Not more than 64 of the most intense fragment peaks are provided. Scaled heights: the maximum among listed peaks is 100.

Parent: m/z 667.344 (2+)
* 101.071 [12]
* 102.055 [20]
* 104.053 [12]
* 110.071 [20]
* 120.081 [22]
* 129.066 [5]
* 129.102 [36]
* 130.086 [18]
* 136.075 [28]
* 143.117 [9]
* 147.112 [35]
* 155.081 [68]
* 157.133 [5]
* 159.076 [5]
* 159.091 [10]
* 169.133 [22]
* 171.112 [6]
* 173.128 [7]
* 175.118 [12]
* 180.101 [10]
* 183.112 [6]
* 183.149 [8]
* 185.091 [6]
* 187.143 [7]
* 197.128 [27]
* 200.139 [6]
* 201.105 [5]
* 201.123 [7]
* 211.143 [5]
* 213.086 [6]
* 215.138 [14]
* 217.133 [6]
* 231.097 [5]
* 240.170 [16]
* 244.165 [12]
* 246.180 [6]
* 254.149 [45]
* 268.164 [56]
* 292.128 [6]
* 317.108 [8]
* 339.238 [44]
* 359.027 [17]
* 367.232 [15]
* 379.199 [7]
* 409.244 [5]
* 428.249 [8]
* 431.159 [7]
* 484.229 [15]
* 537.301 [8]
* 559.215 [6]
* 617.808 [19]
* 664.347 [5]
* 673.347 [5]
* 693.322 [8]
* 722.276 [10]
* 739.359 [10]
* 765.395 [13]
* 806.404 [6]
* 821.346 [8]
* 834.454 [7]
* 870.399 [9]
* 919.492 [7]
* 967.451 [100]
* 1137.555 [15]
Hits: {"VPGLPMSDQYVK": "99%"}
Share of listed intensity explained: 69%
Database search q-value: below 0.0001
Source protein: AP-3 complex subunit delta-1 (AP3D1, A0A671VKA3)
Neutral mass: 1332.673 Da
Residues whose order the peaks leave open: S7-D8
Annotated peaks: 101.071 (imm(Q)) | 104.053 (imm(M)) | 129.102 (y1-H2O) | 130.086 (y1-NH3) | 136.075 (imm(Y)) | 143.117 (internal GL-CO) | 147.112 (y1) | 155.081 (internal PG) | 169.133 (a2) | 171.112 (internal GL) | 183.149 (internal LP-CO) | 197.128 (b2) | 211.143 (internal LP) | 246.180 (y2) | 254.149 (b3) | 268.164 (internal PGL) | 292.128 (internal QY) | 339.238 (a4) | 367.232 (b4) | 409.244 (y3) | 431.159 (internal PMSD) | 484.229 (y8^2+) | 537.301 (y4) | 559.215 (internal PMSDQ) | 617.808 (y11^2+) | 664.347 (b7-H2O) | 722.276 (internal PMSDQY) | 739.359 (y6) | 870.399 (y7) | 967.451 (y8) | 1137.555 (y10)

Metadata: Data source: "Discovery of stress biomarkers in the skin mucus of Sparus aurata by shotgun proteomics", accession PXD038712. Taxon: Sparus aurata. The protein sample was treated with trypsin for digestion. Tandem mass spectra were obtained on Q Exactive.